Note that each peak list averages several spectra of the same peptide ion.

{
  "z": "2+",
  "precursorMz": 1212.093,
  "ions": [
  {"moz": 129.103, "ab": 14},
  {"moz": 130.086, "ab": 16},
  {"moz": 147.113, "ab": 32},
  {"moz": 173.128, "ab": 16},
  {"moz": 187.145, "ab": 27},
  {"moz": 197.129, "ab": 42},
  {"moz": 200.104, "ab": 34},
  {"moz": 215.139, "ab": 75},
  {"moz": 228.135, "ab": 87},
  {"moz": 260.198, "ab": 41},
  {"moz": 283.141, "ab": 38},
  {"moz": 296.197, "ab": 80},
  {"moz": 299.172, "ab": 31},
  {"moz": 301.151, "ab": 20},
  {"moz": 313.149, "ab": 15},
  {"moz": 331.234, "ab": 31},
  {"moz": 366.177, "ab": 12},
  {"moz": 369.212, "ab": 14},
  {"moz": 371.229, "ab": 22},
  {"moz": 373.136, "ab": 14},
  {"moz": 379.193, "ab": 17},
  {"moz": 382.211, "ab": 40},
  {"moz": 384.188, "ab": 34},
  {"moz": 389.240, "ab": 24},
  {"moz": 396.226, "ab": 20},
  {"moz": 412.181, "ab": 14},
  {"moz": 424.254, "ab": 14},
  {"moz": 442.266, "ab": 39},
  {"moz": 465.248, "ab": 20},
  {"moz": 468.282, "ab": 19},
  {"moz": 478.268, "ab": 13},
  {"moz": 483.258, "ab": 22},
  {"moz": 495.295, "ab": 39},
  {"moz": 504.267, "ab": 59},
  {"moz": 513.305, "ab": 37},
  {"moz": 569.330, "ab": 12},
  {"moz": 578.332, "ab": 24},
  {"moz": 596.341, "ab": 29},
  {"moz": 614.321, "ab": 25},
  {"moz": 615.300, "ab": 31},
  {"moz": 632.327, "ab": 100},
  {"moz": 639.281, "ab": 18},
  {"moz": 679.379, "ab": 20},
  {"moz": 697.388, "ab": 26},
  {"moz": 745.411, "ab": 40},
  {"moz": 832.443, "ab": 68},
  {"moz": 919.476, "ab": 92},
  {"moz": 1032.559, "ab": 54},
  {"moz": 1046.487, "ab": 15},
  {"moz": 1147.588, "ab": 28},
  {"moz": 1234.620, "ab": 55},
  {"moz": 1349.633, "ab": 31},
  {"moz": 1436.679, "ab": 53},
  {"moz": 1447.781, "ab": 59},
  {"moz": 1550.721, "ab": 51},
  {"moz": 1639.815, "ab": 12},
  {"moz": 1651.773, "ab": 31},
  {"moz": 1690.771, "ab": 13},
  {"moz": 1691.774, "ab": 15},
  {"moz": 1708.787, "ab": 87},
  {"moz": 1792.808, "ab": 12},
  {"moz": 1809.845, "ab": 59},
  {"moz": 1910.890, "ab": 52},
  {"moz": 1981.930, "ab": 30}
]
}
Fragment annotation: [(129.103, "y1-H2O"), (130.086, "y1-NH3"), (147.113, "y1"), (187.145, "a2"), (197.129, "b2-H2O"), (200.104, "internal-QA"), (215.139, "b2"), (228.135, "internal-VQ"), (260.198, "y2"), (283.141, "internal-QAT-H2O"), (296.197, "b3-H2O"), (299.172, "internal-VQA"), (301.151, "internal-QAT"), (371.229, "y3-H2O"), (373.136, "internal-QDE"), (389.240, "y3"), (424.254, "b4-H2O"), (442.266, "b4"), (495.295, "b5-H2O"), (504.267, "y4"), (513.305, "b5"), (596.341, "b6-H2O"), (614.321, "y5-H2O"), (615.300, "y5-NH3"), (632.327, "y5"), (697.388, "b7-H2O"), (745.411, "y6"), (832.443, "y7"), (919.476, "y8"), (1032.559, "y9"), (1046.487, "y20-H2O^2+"), (1147.588, "y10"), (1234.620, "y11"), (1436.679, "y13"), (1550.721, "y14"), (1651.773, "y15"), (1690.771, "y16-H2O"), (1691.774, "y16-NH3"), (1708.787, "y16"), (1792.808, "y17-NH3"), (1809.845, "y17"), (1910.890, "y18"), (1981.930, "y19")]
Candidate peptides:
* LTVQATTGTNSDSDLSSIQDEIK, 99%
Share of listed intensity explained: 79% | Backbone bonds with an ion: 19 of 22

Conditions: Sample species: Escherichia coli. Dissociation method: HCD.